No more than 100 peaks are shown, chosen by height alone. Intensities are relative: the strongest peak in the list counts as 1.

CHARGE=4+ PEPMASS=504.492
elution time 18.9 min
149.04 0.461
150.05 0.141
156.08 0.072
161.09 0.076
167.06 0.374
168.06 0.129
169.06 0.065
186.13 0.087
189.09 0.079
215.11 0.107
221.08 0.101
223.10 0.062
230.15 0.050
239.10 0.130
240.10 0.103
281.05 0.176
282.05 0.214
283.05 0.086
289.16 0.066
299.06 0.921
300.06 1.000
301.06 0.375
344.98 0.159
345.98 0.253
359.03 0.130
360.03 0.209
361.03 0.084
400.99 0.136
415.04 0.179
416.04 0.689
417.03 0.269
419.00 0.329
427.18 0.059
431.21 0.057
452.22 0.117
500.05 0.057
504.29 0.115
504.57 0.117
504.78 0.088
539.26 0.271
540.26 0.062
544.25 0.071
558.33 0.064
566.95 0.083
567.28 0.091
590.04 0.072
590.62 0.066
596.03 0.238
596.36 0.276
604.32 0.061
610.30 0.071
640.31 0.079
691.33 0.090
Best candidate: GKSSSYSKQFTSSTSYNR [0.90]
Chemical formula: C85H131N25O32; Intensity explained: 9%; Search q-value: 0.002; Source protein: Fibrinogen alpha chain (FGA, P02671); Position in protein: 574-591; Observed mass: 2013.939 Da; Order taken from the database: G1-K2, S3-Y6, S7-S13, N17-R18
Ion assignments: 289.16 (y(2)), 452.22 (y(3)), 539.26 (y(4)), 640.31 (y(5)), 186.13 (b(2)), 610.30 (b(6)), 215.11 (b(5)-H2O 2+), 540.26 (y(4) isotope)

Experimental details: The sample was taken from Homo sapiens. Healthy donors gave serum before a meal and 3, 5, 7 and 9 h after a meal to follow how microbiota-derived (non-human) peptides in the bloodstream change over time after food intake. Serum peptidomes were searched against a combined human and human-microbiota protein database. Sample conditions: material: blood serum; clinical group: healthy; extract: endogenous peptides (below 10 kDa ultrafiltrate, C18 desalted). Sample preparation did not include digestion with a protease. Source instrument: Q Exactive HF.